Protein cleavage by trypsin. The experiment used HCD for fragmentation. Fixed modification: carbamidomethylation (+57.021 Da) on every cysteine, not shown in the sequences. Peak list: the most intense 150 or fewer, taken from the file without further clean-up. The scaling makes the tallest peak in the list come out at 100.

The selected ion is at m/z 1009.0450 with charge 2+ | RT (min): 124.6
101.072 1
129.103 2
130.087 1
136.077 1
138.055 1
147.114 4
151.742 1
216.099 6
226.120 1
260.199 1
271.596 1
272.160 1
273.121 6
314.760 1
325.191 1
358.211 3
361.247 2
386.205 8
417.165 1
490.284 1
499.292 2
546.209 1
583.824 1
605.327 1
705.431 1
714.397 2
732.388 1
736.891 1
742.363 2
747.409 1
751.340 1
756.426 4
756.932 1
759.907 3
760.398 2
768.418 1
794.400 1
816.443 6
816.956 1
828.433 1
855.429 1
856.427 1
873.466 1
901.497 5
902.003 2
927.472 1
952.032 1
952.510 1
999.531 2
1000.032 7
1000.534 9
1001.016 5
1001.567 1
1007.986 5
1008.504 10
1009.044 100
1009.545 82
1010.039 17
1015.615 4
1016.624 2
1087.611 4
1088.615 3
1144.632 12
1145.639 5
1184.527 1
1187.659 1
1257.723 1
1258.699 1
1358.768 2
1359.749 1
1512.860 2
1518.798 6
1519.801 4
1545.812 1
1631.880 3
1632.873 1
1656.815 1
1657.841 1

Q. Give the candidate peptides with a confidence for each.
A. NTGIICTIGPASRSVETLK
Probability: 99%
Not ruled out: none

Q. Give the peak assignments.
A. y1-H2O 129.10 | y1-NH3 130.09 | y1 147.11 | b2 216.10 | internal GPA 226.12 | y2 260.20 | internal TGI 272.16 | b3 273.12 | a4 358.21 | y3 361.25 | b4 386.21 | y4 490.28 | b5 499.29 | b7-H2O 742.36 | y14^2+ 759.91 | y15^2+ 816.44 | b8-H2O 855.43 | b8-NH3 856.43 | b8 873.47 | y17^2+ 901.50 | y17^2+ isotope 902.00 | b18-NH3^2+ 927.47 | y18^2+ 952.03 | precursor-H2O^2+ 1000.03 | precursor-NH3^2+ 1000.53 | precursor^2+ 1009.04 | precursor^2+ isotope 1009.55 | precursor^2+ 2nd isotope 1010.04 | y10 1087.61 | y10 isotope 1088.62 | y11 1144.63 | y11 isotope 1145.64 | y12 1257.72 | y13 1358.77 | y14 1518.80 | y14 isotope 1519.80 | y15 1631.88 | y15 isotope 1632.87 | b16 1656.82

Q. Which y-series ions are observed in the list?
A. y1, y2, y3, y4, y10, y11, y12, y13, y14, y15, y17 and y18.

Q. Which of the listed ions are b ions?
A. b2, b3, b4, b5, b8 and b16.

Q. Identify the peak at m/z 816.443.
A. The signal at m/z 816.443 is annotated y15^2+: the last 15 residues (ICTIGPASRSVETLK), charge 2+.

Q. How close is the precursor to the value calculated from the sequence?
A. Calculated m/z 1009.0410 implies an error of +4.0 ppm.